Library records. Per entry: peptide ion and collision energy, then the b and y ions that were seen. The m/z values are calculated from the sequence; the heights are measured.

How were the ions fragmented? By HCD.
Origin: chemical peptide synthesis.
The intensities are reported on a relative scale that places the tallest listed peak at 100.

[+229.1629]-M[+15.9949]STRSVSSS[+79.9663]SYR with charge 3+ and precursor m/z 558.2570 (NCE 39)
175.119 / 100 [y1]
338.182 / 13 [y2]
361.197 / 14 [b4++]
377.206 / 8 [b1]
425.214 / 38 [y3]
454.247 / 8 [b6++]
497.763 / 10 [b7++]
541.279 / 10 [b8++]
565.285 / 9 [b3]
605.267 / 16 [y10++]

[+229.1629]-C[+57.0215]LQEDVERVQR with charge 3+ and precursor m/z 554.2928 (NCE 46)
175.119 / 63 [y1]
279.677 / 15 [y4++]
303.178 / 14 [y2]
344.198 / 3 [y5++]
390.201 / 100 [b1]
393.733 / 42 [y6++]
402.246 / 25 [y3]
451.246 / 8 [y7++]
503.285 / 48 [b2]
515.767 / 2 [y8++]
558.347 / 2 [y4]
579.797 / 3 [y9++]
631.344 / 28 [b3]
636.339 / 3 [y10++]
687.390 / 2 [y5]
743.880 / 1 [b10++]
760.386 / 9 [b4]
786.458 / 4 [y6]
875.413 / 30 [b5]
901.485 / 1 [y7]
974.481 / 2 [b6]
1030.528 / 1 [y8]
1103.524 / 3 [b7]
1158.586 / 1 [y9]

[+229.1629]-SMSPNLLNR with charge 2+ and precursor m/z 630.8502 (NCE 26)
175.119 / 98 [y1]
289.162 / 13 [y2]
317.202 / 54 [b1]
402.246 / 13 [y3]
448.243 / 43 [b2]
515.330 / 8 [y4]
535.275 / 69 [b3]
726.426 / 46 [y6]
746.370 / 90 [b5]
813.458 / 53 [y7]
859.455 / 100 [b6]
944.498 / 62 [y8]
972.539 / 69 [b7]
1086.582 / 75 [b8]

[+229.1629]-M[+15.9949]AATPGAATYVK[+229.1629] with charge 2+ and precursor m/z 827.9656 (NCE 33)
376.276 / 58 [y1]
377.206 / 20 [b1]
448.243 / 15 [b2]
475.344 / 23 [y2]
518.305 / 5 [y8++]
519.280 / 23 [b3]
568.829 / 3 [y9++]
620.328 / 45 [b4]
638.407 / 19 [y3]
739.455 / 18 [y4]
810.492 / 15 [y5]
845.439 / 4 [b7]
881.529 / 6 [y6]
916.476 / 4 [b8]
938.551 / 7 [y7]
1035.604 / 100 [y8]
1136.651 / 18 [y9]
1180.587 / 2 [b10]
1207.688 / 9 [y10]
1278.725 / 12 [y11]

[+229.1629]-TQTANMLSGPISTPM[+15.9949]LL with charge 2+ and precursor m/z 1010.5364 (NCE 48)
245.186 / 6 [y2]
331.218 / 29 [b1]
392.221 / 8 [y3]
459.276 / 37 [b2]
489.274 / 7 [y4]
560.324 / 39 [b3]
631.361 / 34 [b4]
745.404 / 100 [b5]
876.445 / 33 [b6]
944.512 / 4 [y9]
989.529 / 10 [b7]
1076.561 / 5 [b8]
1133.582 / 8 [b9]

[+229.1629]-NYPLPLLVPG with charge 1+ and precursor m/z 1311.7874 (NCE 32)
173.092 / 1 [y2]
344.213 / 23 [b1]
507.276 / 73 [b2]
595.381 / 1 [y6]
604.329 / 22 [b3]
717.413 / 98 [b4]
814.466 / 6 [b5]
927.550 / 64 [b6]
1040.634 / 100 [b7]
1139.703 / 65 [b8]

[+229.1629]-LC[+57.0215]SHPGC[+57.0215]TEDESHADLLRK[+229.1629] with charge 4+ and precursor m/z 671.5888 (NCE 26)
343.254 / 14 [b1]
364.192 / 23 [b4++]
376.276 / 21 [y1]
379.776 / 42 [y4++]
412.718 / 2 [b5++]
437.290 / 3 [y5++]
441.229 / 15 [b6++]
472.808 / 6 [y6++]
503.285 / 30 [b2]
521.244 / 6 [b7++]
532.377 / 2 [y2]
541.338 / 13 [y7++]
571.768 / 2 [b8++]
584.854 / 28 [y8++]
590.317 / 60 [b3]
601.635 / 5 [y13+++]
620.642 / 4 [y14+++]
642.603 / 4 [b15+++]
645.461 / 2 [y3]
649.375 / 44 [y9++]
652.993 / 74 [y15+++]
693.803 / 9 [b10++]
706.888 / 35 [y10++]
727.376 / 100 [b4]
758.324 / 4 [b11++]
758.545 / 14 [y4]
771.410 / 38 [y11++]
801.840 / 4 [b12++]
821.934 / 46 [y12++]
873.572 / 4 [y5]
901.949 / 28 [y13++]
930.460 / 63 [y14++]
963.401 / 5 [b15++]
978.986 / 43 [y15++]
1081.668 / 3 [y7]
1168.700 / 2 [y8]
1297.743 / 3 [y9]
1412.770 / 2 [y10]

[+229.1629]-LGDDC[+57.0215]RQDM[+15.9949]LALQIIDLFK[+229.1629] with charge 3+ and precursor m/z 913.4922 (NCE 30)
343.254 / 22 [b1]
376.276 / 78 [y1]
515.303 / 48 [b3]
523.344 / 64 [y2]
595.277 / 100 [b8++]
630.330 / 93 [b4]
636.428 / 79 [y3]
668.795 / 10 [b9++]
725.337 / 20 [b10++]
751.455 / 76 [y4]
760.855 / 23 [b11++]
817.397 / 26 [b12++]
864.539 / 84 [y5]
937.969 / 54 [b14++]
977.623 / 39 [y6]
994.511 / 40 [b15++]
1052.024 / 75 [b16++]
1055.073 / 60 [y15++]
1105.682 / 17 [y7]
1108.566 / 12 [b17++]
1112.587 / 34 [y16++]
1182.100 / 14 [b18++]
1198.611 / 26 [y18++]
1218.766 / 20 [y8]
1289.803 / 14 [y9]

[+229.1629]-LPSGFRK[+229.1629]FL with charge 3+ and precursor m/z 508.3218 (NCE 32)
132.102 / 5 [y1]
279.170 / 9 [y2]
343.254 / 49 [b1]
444.269 / 13 [b6++]
470.303 / 20 [y5++]
498.813 / 3 [y6++]
527.339 / 9 [b3]
542.329 / 2 [y7++]
584.361 / 25 [b4]
590.856 / 100 [y8++]
636.428 / 15 [y3]
731.429 / 4 [b5]

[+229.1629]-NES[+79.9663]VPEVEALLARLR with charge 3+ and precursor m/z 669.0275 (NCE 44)
175.119 / 100 [y1]
288.203 / 27 [y2]
314.716 / 19 [y5++]
344.213 / 45 [b1]
406.777 / 75 [y7++]
471.298 / 16 [y8++]
473.256 / 53 [b2]
515.341 / 22 [y4]
520.832 / 50 [y9++]
628.425 / 24 [y5]
633.880 / 70 [y11++]
683.414 / 10 [y12++]
741.509 / 25 [y6]
812.547 / 29 [y7]
941.589 / 22 [y8]
965.418 / 12 [b6]
1266.753 / 24 [y11]

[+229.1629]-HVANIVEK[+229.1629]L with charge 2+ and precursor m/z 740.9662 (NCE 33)
367.229 / 100 [b1]
466.298 / 75 [b2]
489.360 / 37 [y2]
537.335 / 34 [b3]
618.402 / 31 [y3]
651.378 / 30 [b4]
675.419 / 59 [b8++]
717.471 / 40 [y4]
764.462 / 33 [b5]
830.555 / 17 [y5]
863.530 / 17 [b6]
944.598 / 30 [y6]
992.573 / 18 [b7]
1015.635 / 72 [y7]
1114.703 / 55 [y8]

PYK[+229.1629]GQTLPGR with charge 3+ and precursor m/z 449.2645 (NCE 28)
165.100 / 2 [y3++]
175.119 / 8 [y1]
261.123 / 12 [b2]
309.694 / 26 [b3++]
329.193 / 26 [y3]
338.205 / 10 [b4++]
402.234 / 15 [b5++]
442.277 / 14 [y4]
452.758 / 3 [b6++]
509.300 / 5 [b7++]
543.325 / 100 [y5]
586.337 / 2 [b9++]
618.381 / 5 [b3]
624.867 / 43 [y9++]
671.383 / 3 [y6]
728.405 / 15 [y7]

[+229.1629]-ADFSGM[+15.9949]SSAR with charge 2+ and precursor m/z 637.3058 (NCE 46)
175.119 / 100 [y1]
246.156 / 20 [y2]
301.207 / 27 [b1]
333.188 / 50 [y3]
416.234 / 100 [b2]
420.220 / 31 [y4]
563.303 / 28 [b3]
650.335 / 27 [b4]
707.356 / 67 [b5]
854.392 / 3 [b6]